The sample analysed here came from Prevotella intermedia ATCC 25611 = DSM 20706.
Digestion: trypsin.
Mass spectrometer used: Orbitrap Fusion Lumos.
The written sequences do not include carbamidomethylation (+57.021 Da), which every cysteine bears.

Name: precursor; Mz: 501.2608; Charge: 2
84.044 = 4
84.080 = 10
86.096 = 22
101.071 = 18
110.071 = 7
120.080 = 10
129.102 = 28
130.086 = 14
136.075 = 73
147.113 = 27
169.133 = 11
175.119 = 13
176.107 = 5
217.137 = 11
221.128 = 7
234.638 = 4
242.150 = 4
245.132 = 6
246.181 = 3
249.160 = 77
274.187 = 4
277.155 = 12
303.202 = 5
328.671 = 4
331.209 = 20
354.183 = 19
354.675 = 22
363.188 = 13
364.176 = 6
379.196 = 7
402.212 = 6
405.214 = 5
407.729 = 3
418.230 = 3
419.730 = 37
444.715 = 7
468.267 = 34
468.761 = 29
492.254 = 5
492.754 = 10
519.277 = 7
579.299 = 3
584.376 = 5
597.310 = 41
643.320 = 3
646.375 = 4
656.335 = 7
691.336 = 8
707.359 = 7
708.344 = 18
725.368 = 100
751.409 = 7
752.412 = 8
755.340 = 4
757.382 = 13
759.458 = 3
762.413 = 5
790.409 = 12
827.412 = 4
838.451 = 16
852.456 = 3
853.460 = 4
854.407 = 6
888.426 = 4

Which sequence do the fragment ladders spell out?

Charge 2+ and m/z 501.2608 put the neutral mass of the precursor at 1000.507 Da.

y series | from C-terminus | start H2O + H+ (19.018):
y1 175.119: +156.101 = R
y2 274.187: +99.068 = V
y3 331.209: +57.022 = G
y4 468.267: +137.058 = H
y5 597.310: +129.043 = E
y6 725.368: +128.058 = Q
y7 838.451: +113.083 = L/I
Gap from the last y ion to MH+: 163.06 = Y

b ladder from the N-terminus, baseline proton = 1.007:
b2 277.155: +276.148 = a gap that may be L/I + Y (this step gives no order)
b3 405.214: +128.059 = Q
b? 827.412: +422.198 = residues not identified by this step
Gap between the last b ion and the whole peptide (MH+, less water): 156.09 = R

Calculated mass 1000.509 Da; matched peptide YLQEHGVR. These steps cannot tell L from I.

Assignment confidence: 99%
Interpreted peaks: imm. E-H2O (84.044), imm. L/I (86.096), imm. Q (101.071), imm. H (110.071), imm. Y (136.075), y1 (175.119), y4++ (234.638), internal LQ (242.150), a2 (249.160), y2 (274.187), b2 (277.155), y3 (331.209), y6-H2O++ (354.183), y6-NH3++ (354.675), y6++ (363.188), b3 (405.214), y7++ (419.730), y4 (468.267), precursor-H2O++ (492.254), y5-H2O (579.299), y5 (597.310), y6-H2O (707.359), y6-NH3 (708.344), y6 (725.368), b7 (827.412), y7 (838.451)